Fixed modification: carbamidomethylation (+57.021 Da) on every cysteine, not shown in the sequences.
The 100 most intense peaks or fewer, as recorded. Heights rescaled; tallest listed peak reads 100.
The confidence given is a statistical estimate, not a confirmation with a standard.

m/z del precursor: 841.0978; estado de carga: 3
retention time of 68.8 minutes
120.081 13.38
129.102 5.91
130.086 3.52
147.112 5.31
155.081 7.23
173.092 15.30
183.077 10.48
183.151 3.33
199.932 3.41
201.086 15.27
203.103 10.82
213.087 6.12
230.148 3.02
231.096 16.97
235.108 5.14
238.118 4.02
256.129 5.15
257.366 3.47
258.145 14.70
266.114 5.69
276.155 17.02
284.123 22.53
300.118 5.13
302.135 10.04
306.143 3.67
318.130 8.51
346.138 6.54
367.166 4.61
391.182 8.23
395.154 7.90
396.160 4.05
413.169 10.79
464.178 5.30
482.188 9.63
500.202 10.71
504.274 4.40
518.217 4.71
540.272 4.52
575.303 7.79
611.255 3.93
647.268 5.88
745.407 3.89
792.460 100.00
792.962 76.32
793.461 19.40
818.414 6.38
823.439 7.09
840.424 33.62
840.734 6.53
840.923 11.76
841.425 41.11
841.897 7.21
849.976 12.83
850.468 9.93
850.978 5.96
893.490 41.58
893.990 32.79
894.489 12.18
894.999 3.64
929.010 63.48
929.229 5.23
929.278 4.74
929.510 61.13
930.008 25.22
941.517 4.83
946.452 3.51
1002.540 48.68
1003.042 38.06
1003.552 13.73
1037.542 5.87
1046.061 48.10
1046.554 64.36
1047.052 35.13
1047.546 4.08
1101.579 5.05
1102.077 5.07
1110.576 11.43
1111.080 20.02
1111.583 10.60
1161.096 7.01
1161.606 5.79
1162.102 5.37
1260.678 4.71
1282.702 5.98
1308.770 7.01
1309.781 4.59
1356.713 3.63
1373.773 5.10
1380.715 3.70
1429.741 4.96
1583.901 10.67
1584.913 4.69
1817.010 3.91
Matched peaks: 120.08 imm(F), 129.10 y1-H2O, 130.09 y1-NH3, 147.11 y1, 173.09 a2, 183.08 b2-H2O, 201.09 b2, 203.10 TE-CO internal, 213.09 DP internal, 231.10 TE internal, 235.11 SF internal, 258.15 y2-H2O, 276.16 y2, 284.12 b3-H2O, 300.12 SDP internal, 302.14 b3, 306.14 SFA internal, 318.13 TES internal, 391.18 y3, 413.17 b4-H2O, 500.20 b5-H2O, 575.30 y5, 647.27 b6-H2O, 745.41 y7, 792.46 y14²⁺, 792.96 y14²⁺ isotope, 793.46 y14²⁺ 2nd isotope, 849.98 y15²⁺, 893.49 y16²⁺, 893.99 y16²⁺ isotope, 894.49 y16²⁺ 2nd isotope, 929.01 y17²⁺, 929.51 y17²⁺ isotope, 930.01 y17²⁺ 2nd isotope, 941.52 y9, 1002.54 y18²⁺, 1003.04 y18²⁺ isotope, 1003.55 y18²⁺ 2nd isotope, 1037.54 y19-NH3²⁺, 1046.06 y19²⁺, 1046.55 y19²⁺ isotope, 1047.05 y19²⁺ 2nd isotope, 1047.55 y19²⁺ 3rd isotope, 1101.58 y20-H2O²⁺, 1102.08 y20-H2O²⁺ isotope, 1110.58 y20²⁺, 1111.08 y20²⁺ isotope, 1111.58 y20²⁺ 2nd isotope, 1161.10 y21²⁺, 1161.61 y21²⁺ isotope, 1162.10 y21²⁺ 2nd isotope, 1260.68 y11, 1373.77 y12, 1583.90 y14, 1584.91 y14 isotope
Candidate: EATESFASDPILYRPVAVALDT[Formyl]K
ID confidence: 90%
Competing matches: none found
Modifications: formylation on T22 | Formula: C113H177N27O38 | Matched intensity: 79% | Bonds covered: 16 of 22 | From protein: Pyruvate kinase PKM (Pkm, P52480)

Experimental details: Species in the dataset: Homo sapiens and Mus musculus. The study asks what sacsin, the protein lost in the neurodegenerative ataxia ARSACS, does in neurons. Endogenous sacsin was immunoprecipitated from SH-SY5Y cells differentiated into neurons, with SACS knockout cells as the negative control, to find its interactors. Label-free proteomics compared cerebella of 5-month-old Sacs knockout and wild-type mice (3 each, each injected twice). Digestion was done with trypsin. Fragmentation used: HCD.